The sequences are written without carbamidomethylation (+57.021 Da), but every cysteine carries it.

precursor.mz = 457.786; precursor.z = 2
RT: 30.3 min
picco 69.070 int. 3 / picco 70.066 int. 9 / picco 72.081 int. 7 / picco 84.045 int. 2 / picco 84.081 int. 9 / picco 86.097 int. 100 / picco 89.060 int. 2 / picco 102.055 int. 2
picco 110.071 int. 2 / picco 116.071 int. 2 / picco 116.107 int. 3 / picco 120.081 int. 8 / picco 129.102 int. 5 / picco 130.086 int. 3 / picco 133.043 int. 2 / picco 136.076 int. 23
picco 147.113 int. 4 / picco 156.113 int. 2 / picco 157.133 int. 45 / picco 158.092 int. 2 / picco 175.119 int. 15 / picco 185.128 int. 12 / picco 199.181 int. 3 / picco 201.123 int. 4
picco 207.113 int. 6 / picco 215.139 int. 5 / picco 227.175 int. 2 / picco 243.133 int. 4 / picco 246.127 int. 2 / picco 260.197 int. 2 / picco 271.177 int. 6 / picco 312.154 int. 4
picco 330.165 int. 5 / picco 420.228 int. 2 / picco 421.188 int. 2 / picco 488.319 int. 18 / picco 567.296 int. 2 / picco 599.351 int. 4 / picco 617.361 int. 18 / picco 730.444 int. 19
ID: AIIESLLR
Estimated probability: 99%
Other candidates: n/a
Share of listed intensity explained: 73%
Backbone bonds with an ion: 4 of 7
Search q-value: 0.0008
Organism: Plasmodium falciparum
Order not fixed by the main ion series: A1-I2, S5-L7
Ion assignments: 175.119: y1; 488.319: y4; 617.361: y5; 730.444: y6; 185.128: b2; 158.092: y1-NH3; 271.177: y2-NH3; 599.351: y5-H2O; 157.133: a2; 199.181: internal II-CO; 201.123: internal SL; 215.139: internal IE-CO; 227.175: internal II; 243.133: internal IE; 312.154: internal IES-H2O; 330.165: internal IES; 84.045: imm. E-H2O; 86.097: imm. L/I; 102.055: imm. E

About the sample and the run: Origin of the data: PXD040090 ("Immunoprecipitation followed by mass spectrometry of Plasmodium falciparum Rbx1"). The sample was prepared from Plasmodium falciparum 3D7. The sample: genotype: episomal PfRbx1-myc expression; treatment: Myc-Trap immunoprecipitation; extract: anti-Myc immunoprecipitate eluate. The peptides result from digestion with trypsin. Precursors were fragmented using HCD; instrument: Q Exactive HF.